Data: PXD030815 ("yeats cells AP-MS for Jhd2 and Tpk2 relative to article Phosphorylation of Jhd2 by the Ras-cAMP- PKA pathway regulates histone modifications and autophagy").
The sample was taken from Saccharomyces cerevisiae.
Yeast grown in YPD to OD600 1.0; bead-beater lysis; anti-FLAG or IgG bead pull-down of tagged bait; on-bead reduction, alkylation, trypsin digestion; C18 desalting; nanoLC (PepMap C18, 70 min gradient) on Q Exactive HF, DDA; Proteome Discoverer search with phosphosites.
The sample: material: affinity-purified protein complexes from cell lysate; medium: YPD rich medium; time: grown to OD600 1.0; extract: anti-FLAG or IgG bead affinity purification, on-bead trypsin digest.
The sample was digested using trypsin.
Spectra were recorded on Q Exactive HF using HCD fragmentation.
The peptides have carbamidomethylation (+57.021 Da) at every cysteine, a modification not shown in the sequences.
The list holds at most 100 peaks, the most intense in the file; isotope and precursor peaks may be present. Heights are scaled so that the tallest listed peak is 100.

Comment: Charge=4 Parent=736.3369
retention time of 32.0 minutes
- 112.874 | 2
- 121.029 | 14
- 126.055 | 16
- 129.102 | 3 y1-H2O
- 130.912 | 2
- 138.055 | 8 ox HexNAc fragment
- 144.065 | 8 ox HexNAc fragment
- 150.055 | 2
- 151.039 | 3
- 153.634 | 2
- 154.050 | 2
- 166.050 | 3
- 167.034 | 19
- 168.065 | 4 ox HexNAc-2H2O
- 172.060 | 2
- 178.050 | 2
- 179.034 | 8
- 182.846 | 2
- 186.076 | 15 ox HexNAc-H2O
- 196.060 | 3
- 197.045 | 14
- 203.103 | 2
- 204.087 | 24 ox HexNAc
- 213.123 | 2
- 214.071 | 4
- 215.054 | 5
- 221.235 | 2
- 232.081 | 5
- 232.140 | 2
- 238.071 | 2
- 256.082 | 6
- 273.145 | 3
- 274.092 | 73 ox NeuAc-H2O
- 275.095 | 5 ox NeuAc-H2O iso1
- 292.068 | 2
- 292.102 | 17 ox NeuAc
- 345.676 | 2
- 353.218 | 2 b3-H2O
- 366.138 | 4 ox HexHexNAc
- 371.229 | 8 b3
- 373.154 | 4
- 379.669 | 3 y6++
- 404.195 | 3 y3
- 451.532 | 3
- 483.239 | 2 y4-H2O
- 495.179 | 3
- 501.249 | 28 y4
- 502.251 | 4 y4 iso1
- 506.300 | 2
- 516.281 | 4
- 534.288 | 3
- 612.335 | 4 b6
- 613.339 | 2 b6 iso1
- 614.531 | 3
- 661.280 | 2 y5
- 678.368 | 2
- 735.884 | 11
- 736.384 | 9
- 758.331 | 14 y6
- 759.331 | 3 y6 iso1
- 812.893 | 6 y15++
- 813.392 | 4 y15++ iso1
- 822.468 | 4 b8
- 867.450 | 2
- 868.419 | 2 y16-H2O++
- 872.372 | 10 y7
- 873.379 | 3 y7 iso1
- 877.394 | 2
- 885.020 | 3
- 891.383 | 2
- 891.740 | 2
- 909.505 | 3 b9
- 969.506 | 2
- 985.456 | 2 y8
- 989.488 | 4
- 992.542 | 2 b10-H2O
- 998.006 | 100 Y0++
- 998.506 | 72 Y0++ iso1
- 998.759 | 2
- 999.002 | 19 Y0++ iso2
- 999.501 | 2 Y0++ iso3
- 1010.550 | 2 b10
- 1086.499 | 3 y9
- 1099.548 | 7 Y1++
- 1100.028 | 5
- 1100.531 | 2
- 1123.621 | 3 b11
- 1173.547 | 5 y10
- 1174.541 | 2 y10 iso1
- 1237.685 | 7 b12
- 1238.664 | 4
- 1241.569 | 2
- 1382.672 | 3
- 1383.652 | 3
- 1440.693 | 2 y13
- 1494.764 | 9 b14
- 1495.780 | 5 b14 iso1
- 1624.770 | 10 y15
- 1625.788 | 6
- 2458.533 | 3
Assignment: KLEPSGPISTINPCPPCK + O-linked sugar of composition HexNAc1Hex1NeuAc2 (+947.323 Da) (site open) (prob. 90%)
Observed mass: 2941.318 Da